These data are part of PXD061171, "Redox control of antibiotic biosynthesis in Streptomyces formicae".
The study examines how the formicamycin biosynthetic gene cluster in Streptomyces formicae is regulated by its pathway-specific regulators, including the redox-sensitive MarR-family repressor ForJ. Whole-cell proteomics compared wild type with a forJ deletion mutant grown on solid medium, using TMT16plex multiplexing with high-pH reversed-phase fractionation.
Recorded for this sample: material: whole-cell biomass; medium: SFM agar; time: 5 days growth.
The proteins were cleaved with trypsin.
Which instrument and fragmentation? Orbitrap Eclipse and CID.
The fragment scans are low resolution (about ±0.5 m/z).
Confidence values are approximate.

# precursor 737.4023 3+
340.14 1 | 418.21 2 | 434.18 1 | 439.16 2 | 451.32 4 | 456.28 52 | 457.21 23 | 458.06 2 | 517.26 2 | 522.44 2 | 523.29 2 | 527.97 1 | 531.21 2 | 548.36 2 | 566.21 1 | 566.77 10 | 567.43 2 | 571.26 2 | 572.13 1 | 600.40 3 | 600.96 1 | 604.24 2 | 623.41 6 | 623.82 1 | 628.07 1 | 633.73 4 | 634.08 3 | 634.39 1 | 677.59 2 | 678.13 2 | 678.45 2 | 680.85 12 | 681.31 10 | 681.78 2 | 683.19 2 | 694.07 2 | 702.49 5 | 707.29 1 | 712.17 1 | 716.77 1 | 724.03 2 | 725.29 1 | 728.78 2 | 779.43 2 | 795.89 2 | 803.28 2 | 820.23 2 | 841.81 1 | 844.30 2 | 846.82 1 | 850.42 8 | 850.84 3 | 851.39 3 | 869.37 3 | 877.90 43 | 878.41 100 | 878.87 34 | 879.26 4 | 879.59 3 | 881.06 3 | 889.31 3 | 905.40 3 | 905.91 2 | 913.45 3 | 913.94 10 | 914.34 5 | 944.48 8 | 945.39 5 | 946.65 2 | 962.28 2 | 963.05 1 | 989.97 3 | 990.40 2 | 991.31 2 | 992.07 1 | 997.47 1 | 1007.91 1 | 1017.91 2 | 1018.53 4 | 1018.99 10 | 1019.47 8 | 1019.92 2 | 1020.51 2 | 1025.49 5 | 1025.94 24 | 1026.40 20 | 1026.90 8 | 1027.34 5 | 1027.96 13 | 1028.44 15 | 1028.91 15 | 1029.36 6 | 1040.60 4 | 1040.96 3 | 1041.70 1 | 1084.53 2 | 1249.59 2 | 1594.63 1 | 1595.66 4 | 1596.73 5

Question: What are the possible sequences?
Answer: [+304.2071]-ETWEFLRPYLDAPLR [99%]

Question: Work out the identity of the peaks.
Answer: 456.28 (y4), 944.48 (y8), 680.85 (y11^2+), 889.31 (y14^2+), 850.42 (b4), 634.08 (b7^2+), 878.41 (b11^2+), 913.94 (b12^2+), 1018.99 (b14^2+), 517.26 (b2-H2O), 945.39 (y8 isotope)

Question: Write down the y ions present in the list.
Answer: y4, y8, y11 and y14.

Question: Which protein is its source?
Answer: Trehalose synthase (KY5_0700, A0A291Q2I5), residues 156 to 170.

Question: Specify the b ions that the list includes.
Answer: b4, b7, b11, b12 and b14.